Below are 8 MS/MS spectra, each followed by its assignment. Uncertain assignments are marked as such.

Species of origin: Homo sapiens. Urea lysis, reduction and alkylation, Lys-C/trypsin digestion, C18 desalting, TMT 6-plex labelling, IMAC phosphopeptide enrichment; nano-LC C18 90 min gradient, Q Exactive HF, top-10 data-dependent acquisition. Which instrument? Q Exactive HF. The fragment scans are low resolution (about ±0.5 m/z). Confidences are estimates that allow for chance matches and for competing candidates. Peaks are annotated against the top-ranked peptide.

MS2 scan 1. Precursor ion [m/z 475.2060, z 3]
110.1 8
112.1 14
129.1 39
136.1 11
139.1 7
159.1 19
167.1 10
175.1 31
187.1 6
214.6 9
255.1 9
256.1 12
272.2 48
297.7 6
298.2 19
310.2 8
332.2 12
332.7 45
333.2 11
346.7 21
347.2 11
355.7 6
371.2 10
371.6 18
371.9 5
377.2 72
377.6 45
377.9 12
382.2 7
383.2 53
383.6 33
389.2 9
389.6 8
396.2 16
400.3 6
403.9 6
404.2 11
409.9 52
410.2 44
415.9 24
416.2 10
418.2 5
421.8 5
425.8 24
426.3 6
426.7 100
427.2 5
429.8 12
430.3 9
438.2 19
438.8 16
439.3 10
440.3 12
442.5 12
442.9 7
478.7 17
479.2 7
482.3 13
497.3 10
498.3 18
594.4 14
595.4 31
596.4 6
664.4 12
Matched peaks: -
Ranking: not identified

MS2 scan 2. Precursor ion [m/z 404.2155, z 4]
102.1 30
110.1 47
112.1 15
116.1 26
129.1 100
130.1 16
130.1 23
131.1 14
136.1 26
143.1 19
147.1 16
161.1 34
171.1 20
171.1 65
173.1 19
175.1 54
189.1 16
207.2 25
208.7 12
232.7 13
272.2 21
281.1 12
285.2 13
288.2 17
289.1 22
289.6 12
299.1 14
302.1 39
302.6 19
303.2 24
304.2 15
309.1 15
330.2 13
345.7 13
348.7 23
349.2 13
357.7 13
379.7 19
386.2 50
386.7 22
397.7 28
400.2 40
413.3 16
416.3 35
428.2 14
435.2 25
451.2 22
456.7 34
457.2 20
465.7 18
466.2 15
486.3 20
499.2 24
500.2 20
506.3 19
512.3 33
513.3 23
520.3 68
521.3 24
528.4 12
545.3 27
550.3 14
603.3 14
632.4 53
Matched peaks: -
Ranking: unassigned

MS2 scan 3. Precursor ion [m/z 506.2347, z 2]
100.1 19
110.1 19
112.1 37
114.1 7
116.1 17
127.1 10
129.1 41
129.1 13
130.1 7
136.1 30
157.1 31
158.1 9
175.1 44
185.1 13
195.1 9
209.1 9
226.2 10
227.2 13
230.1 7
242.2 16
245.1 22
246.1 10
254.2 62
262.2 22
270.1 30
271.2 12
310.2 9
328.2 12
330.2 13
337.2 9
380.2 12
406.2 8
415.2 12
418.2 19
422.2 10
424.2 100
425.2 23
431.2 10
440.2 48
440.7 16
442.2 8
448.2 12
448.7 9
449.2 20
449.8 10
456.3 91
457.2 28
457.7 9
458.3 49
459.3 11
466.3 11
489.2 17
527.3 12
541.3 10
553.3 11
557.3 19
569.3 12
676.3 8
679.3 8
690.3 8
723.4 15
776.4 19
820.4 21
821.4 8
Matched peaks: -
Ranking: no reliable match

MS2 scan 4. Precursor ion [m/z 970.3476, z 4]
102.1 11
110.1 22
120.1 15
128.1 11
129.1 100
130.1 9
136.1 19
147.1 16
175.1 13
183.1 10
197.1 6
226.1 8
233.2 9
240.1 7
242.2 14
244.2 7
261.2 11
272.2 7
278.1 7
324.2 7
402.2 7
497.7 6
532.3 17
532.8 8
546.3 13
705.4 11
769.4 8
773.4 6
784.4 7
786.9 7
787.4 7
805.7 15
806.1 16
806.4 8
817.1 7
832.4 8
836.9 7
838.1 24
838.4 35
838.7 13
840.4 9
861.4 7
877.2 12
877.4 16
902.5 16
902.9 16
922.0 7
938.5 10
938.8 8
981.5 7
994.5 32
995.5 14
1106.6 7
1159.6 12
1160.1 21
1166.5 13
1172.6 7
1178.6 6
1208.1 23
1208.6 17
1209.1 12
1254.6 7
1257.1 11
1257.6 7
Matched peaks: -
Ranking: unknown

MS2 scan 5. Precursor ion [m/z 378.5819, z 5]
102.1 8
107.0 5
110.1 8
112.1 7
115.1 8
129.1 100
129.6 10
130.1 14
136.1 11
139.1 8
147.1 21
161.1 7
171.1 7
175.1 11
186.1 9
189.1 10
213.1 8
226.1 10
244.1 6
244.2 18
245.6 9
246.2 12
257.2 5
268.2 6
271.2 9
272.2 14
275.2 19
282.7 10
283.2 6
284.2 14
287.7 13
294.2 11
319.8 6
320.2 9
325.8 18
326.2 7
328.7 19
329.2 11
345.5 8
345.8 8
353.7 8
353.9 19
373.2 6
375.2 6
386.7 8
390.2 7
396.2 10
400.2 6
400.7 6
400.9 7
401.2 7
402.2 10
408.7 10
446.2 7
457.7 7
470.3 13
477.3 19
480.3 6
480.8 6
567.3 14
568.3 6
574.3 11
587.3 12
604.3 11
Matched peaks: -
Ranking: not identified

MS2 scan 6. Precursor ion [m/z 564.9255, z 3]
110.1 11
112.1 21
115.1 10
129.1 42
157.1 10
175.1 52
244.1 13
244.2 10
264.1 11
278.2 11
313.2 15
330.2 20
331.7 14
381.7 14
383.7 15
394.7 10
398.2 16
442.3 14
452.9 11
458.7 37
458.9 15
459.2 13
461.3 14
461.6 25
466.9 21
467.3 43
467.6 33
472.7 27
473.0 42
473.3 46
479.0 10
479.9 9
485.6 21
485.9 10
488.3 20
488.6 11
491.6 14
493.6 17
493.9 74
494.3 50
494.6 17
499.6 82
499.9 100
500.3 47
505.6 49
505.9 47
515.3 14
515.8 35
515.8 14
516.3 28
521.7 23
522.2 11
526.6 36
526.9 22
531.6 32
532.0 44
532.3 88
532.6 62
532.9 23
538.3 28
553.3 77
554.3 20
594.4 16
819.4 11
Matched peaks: -
Ranking: unidentified

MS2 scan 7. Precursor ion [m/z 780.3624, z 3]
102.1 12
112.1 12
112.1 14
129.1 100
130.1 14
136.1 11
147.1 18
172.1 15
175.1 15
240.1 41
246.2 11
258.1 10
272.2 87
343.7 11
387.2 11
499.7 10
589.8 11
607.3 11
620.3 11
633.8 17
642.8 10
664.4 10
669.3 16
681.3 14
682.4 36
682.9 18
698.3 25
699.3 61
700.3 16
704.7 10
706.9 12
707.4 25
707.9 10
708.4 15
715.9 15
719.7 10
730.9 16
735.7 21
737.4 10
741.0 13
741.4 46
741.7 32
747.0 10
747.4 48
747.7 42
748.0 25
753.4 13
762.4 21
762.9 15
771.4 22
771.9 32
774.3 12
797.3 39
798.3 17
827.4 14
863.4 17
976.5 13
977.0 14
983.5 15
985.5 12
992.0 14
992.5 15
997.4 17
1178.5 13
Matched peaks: -
Ranking: not identified

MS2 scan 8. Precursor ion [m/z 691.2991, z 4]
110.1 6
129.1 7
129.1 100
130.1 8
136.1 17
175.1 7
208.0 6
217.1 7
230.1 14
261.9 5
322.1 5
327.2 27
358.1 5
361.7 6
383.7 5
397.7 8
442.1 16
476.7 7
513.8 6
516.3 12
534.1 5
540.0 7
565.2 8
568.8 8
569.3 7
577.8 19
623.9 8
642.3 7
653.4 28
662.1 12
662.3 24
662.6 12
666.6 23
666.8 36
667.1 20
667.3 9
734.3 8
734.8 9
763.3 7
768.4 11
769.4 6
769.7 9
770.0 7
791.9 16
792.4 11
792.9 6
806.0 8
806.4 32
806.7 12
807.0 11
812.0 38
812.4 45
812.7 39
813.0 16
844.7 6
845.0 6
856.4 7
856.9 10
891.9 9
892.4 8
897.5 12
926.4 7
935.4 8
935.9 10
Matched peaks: -
Ranking: no reliable match